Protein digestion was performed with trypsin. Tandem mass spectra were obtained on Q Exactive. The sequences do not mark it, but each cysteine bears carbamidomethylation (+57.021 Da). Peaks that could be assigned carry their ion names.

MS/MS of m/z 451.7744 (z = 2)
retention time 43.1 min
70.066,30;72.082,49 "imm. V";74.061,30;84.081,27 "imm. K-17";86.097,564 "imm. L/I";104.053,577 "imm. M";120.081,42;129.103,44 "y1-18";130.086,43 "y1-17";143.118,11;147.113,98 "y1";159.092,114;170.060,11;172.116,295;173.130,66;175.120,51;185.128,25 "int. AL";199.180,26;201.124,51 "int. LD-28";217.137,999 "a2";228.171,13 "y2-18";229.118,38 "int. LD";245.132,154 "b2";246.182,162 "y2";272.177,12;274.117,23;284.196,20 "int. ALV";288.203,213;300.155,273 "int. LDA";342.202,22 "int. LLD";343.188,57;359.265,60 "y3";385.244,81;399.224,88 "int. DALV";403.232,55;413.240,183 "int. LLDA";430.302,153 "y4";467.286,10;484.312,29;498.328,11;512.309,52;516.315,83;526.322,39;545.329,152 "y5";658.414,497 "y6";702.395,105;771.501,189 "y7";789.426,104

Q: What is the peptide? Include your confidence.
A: MLLDALVK [firm]

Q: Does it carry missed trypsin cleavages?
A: None.

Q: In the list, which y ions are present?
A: y1, y2, y3, y4, y5, y6 and y7.

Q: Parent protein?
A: Succinate dehydrogenase iron-sulfur subunit (sdhB, A0A2S8IG54, Burkholderia cepacia), residues 33 to 40; it is shared, with other genes numbering 1.